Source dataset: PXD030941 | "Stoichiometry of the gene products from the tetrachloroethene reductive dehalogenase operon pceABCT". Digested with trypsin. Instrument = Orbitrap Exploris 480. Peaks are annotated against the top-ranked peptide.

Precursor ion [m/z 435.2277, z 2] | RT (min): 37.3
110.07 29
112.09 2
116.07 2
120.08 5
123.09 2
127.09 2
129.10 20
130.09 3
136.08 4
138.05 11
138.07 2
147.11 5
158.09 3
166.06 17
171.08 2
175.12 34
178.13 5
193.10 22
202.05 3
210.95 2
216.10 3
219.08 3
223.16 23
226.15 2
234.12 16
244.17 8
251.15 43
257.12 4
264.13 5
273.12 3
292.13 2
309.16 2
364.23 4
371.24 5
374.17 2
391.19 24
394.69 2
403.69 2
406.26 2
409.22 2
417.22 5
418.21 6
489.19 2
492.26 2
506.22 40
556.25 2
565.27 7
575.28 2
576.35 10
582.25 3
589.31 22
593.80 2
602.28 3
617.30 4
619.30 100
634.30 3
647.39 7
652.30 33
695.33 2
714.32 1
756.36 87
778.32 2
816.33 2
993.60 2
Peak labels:
* 175.12 = y1 +R
* 391.19 = y3 +TD
* 506.22 = y4 +D
* 619.30 = y5 +I
* 756.36 = y6 +H
* 251.15 = b2 +LH
* 364.23 = b3 +I
* 158.09 = y1-NH3
* 273.12 = y2-NH3
* 374.17 = y3-NH3
* 489.19 = y4-NH3
* 602.28 = y5-NH3
* 223.16 = a2
* 110.07 = imm. H
* 112.09 = imm. R-NH3
Putative peptide: LHIDTDR
Certainty: almost certain
Theoretical neutral mass: 868.4403 Da; Mass error: +0.7 ppm; Intensity explained: 59%; Bond coverage: 5 of 6